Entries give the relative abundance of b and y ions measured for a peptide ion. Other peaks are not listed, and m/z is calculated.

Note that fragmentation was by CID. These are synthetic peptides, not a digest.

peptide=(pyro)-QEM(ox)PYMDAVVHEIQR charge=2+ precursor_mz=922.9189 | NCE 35
(682.363 100)(y5) (781.432 97)(y6)
(729.364 87)(y12^2) (951.537 68)(y8)
(1066.564 53)(y9) (880.500 50)(y7)
(648.233 47)(b5) (1197.604 37)(y10)
(545.304 28)(y4) (894.301 27)(b7)
(965.338 22)(b8) (416.262 19)(y3)
(388.117 18)(b3) (779.274 17)(b6)
(599.306 14)(y10^2) (680.838 14)(y11^2)
(1064.406 13)(b9) (1457.721 13)(y12)
(1429.576 12)(b12) (802.882 11)(y13^2)
(1300.534 11)(b11) (1542.660 9)(b13)
(1670.719 7)(b14) (715.292 6)(b12^2)
(303.178 5)(y2) (485.170 5)(b4)
(867.403 5)(y14^2) (1360.668 5)(y11)
(835.863 4)(b14^2) (1163.475 4)(b10)
(533.786 3)(y9^2) (650.770 3)(b11^2)
(440.754 2)(y7^2) (771.834 2)(b13^2)
(476.272 1)(y8^2)

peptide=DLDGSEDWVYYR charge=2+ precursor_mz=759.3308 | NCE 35
(501.246 100)(y3) (1017.416 55)(b9)
(600.314 44)(y4) (901.420 44)(y6)
(645.275 43)(y10^2) (1030.463 37)(y7)
(1174.516 29)(y9) (786.393 27)(y5)
(338.182 26)(y2) (918.348 25)(b8)
(1289.543 25)(y10) (732.268 23)(b7)
(1180.479 18)(b10) (1117.495 15)(y8)
(1343.543 11)(b11) (488.199 9)(b5)
(617.241 9)(b6) (344.145 8)(b3)
(401.167 4)(b4) (701.817 4)(y11^2)
(587.762 3)(y9^2) (229.118 2)(b2)
(515.735 2)(y7^2) (559.251 2)(y8^2)

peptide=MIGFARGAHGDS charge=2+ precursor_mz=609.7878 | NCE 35
(557.267 100)(b11^2) (487.726 40)(y10^2)
(974.444 35)(y10) (471.242 25)(b9^2)
(499.753 25)(b10^2) (804.419 24)(b8)
(544.268 19)(y11^2) (415.157 15)(y4)
(543.216 15)(y6) (770.354 13)(y8)
(486.194 12)(y5) (941.477 8)(b9)
(520.259 6)(b5) (245.132 5)(b2)
(459.215 5)(y9^2) (676.360 5)(b6)
(699.317 5)(y7) (302.153 4)(b3)
(917.422 4)(y9) (449.222 3)(b4)
(733.381 3)(b7) (221.077 2)(y2)
(1087.528 2)(y11) (385.681 1)(y8^2)

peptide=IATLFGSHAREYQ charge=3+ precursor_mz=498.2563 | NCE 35
(654.820 100)(y11^2) (547.754 39)(y9^2)
(690.382 39)(b7) (604.296 22)(y10^2)
(185.128 12)(b2) (474.220 9)(y8^2)
(673.846 4)(b12^2) (286.176 3)(b3)
(666.321 3)(y5)

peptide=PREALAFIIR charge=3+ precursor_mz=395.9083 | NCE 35
(274.681 100)(y4^2) (288.203 68)(y2)
(548.355 63)(y4) (401.287 61)(y3)
(310.200 54)(y5^2) (319.685 52)(b6^2)
(466.782 47)(y8^2) (638.362 43)(b6)
(567.325 28)(b5) (402.261 24)(y7^2)
(619.393 24)(y5) (175.119 22)(y1)
(449.761 21)(b8^2) (201.147 19)(y3^2)
(284.166 18)(b5^2) (366.742 14)(y6^2)
(454.241 13)(b4) (383.204 9)(b3)
(506.303 9)(b9^2) (785.430 9)(b7)
(254.161 6)(b2) (227.624 3)(b4^2)
(192.106 2)(b3^2) (544.832 2)(y9^2)

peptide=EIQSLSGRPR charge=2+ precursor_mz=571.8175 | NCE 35
(507.296 100)(y9^2) (450.754 35)(y8^2)
(871.463 28)(b8) (272.172 27)(y2)
(772.442 20)(y7) (485.294 12)(y4)
(685.410 10)(y6) (968.516 10)(b9)
(386.725 9)(y7^2) (175.119 7)(y1)
(371.193 7)(b3) (900.501 7)(y8)
(458.225 5)(b4) (484.762 5)(b9^2)
(343.209 4)(y6^2) (243.134 3)(b2)
(428.273 3)(y3) (286.667 2)(y5^2)
(658.341 2)(b6) (1013.585 2)(y9)

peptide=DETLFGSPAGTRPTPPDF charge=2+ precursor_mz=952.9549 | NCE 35
(1155.579 100)(y11) (1299.633 60)(y13)
(475.219 58)(y4) (1430.691 55)(b14)
(987.489 43)(y9) (1232.591 32)(b12)
(829.420 27)(y7) (870.415 25)(b17^2)
(1446.701 25)(y14) (750.330 24)(b7)
(1242.611 20)(y12) (673.319 17)(y6)
(918.420 17)(b9) (830.920 14)(y16^2)
(1058.526 14)(y10) (930.468 12)(y8)
(606.277 11)(b5) (723.854 11)(y14^2)
(895.441 11)(y17^2) (780.396 10)(y15^2)
(1076.490 9)(b11) (459.209 7)(b4)
(663.298 5)(b6) (812.902 5)(b16^2)
(346.124 4)(b3) (378.166 4)(y3)
(578.293 4)(y11^2) (764.376 2)(b15^2)
(847.383 2)(b8) (975.442 2)(b10)
(529.767 1)(y10^2) (650.320 1)(y13^2)

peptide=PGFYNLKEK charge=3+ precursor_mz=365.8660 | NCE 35
(499.769 100)(y8^2) (471.258 23)(y7^2)
(404.250 15)(y3) (475.243 13)(b8^2)
(465.213 10)(b4) (397.724 9)(y6^2)
(579.256 9)(b5) (517.334 8)(y4)
(147.113 7)(y1) (631.377 6)(y5)
(155.081 5)(b2) (259.171 5)(y4^2)
(276.155 5)(y2) (302.150 5)(b3)
(692.340 5)(b6) (794.441 5)(y6)
(316.192 2)(y5^2) (820.435 2)(b7)

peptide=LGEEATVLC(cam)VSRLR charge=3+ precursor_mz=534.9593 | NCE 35
(745.393 100)(y13^2) (716.882 66)(y12^2)
(587.840 39)(y10^2) (652.361 26)(y11^2)
(552.321 19)(y9^2) (501.797 12)(y8^2)
(452.263 10)(y7^2) (171.113 5)(b2)
(429.198 5)(b4) (300.155 4)(b3)
(395.721 4)(y6^2) (500.235 3)(b5)
(315.706 2)(y5^2)

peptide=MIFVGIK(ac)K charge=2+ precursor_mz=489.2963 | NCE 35
(733.461 100)(y6) (245.132 28)(b2)
(392.200 20)(b3) (586.392 18)(y5)
(317.218 9)(y2) (367.234 5)(y6^2)
(831.480 5)(b7) (846.545 5)(y7)
(430.302 4)(y3) (423.776 2)(y7^2)
(548.290 2)(b5) (661.374 2)(b6)

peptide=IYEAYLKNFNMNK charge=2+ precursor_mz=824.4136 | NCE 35
(767.350 100)(y6) (895.445 72)(y7)
(1008.530 56)(y8) (686.340 51)(y11^2)
(621.819 49)(y10^2) (1171.593 46)(y9)
(1242.630 24)(y10) (640.298 23)(b5)
(753.382 23)(b6) (653.308 22)(y5)
(1371.673 20)(y11) (506.239 18)(y4)
(477.234 17)(b4) (1142.588 16)(b9)
(277.155 15)(b2) (406.197 12)(b3)
(1256.631 12)(b10) (1387.672 12)(b11)
(392.196 11)(y3) (995.520 10)(b8)
(261.156 9)(y2) (751.361 8)(b12^2)
(1501.714 8)(b12) (586.300 7)(y9^2)
(881.477 6)(b7) (694.339 5)(b11^2)
(448.226 3)(y7^2) (504.768 3)(y8^2)
(441.242 2)(b7^2) (571.798 2)(b9^2)
(628.819 2)(b10^2)

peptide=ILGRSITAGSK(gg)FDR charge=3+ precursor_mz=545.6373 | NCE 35
(704.868 100)(y12^2) (761.410 62)(y13^2)
(527.330 47)(b5) (437.214 39)(y3)
(412.206 32)(y6^2) (730.896 30)(b13^2)
(823.406 30)(y6) (640.414 26)(b6)
(812.499 25)(b8) (383.696 23)(y5^2)
(447.725 19)(y7^2) (498.249 19)(y8^2)
(741.462 19)(b7) (599.849 17)(b11^2)
(679.352 16)(y4) (340.180 13)(y4^2)
(673.383 13)(b12^2) (766.384 13)(y5)
(894.443 11)(y7) (227.175 10)(b2)
(175.119 9)(y1) (869.520 9)(b9)
(290.146 7)(y2) (440.298 7)(b4)
(371.235 6)(b7^2) (406.753 6)(b8^2)
(478.780 6)(b10^2) (676.357 6)(y11^2)
(435.264 5)(b9^2) (598.307 5)(y10^2)
(956.552 5)(b10) (995.490 4)(y8)
(284.197 2)(b3) (320.711 2)(b6^2)
(554.791 2)(y9^2)

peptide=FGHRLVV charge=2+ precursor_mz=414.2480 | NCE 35
(355.708 100)(b6^2) (312.203 39)(y5^2)
(342.156 29)(b3) (340.714 8)(y6^2)
(710.410 8)(b6) (611.341 5)(b5)
(306.174 4)(b5^2) (486.340 4)(y4)
(217.155 3)(y2) (623.399 3)(y5)
(205.097 2)(b2) (498.257 2)(b4)
(680.420 2)(y6)